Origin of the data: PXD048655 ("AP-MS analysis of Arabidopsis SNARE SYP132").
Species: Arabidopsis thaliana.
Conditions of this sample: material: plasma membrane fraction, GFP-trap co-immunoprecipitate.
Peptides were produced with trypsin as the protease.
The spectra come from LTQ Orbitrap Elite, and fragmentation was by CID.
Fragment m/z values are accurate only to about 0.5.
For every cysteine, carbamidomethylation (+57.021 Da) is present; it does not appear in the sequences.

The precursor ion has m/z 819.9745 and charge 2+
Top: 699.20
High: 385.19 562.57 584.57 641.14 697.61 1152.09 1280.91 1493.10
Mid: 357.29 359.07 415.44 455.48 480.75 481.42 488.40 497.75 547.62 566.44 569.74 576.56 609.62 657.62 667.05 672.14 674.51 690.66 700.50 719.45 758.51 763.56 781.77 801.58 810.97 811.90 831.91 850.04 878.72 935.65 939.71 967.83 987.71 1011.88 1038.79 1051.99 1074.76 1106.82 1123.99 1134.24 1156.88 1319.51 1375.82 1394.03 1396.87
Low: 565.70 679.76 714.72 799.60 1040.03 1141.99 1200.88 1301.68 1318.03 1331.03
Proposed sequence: IESADRPGLLVELVK, confident, 99%
Theoretical neutral mass: 1637.9352 Da
Explained intensity: 40%
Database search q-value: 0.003
Neutral mass: 1637.934 Da
Order not shown by the fragments: I1-E2, S3-D5, P7-L9, L10-V11
Fragment annotation: y(4) or a(5) 488.40, y(10)(2+) 562.57, b(12)(2+) 641.14, b(13)(2+) 697.61, y(13)(2+) 699.20, y(6) 700.50, b(9) 939.71, y(9) 967.83, y(10) 1123.99, b(11) 1152.09, b(12) 1280.91, b(13) 1394.03, y(13) 1396.87, b(14) 1493.10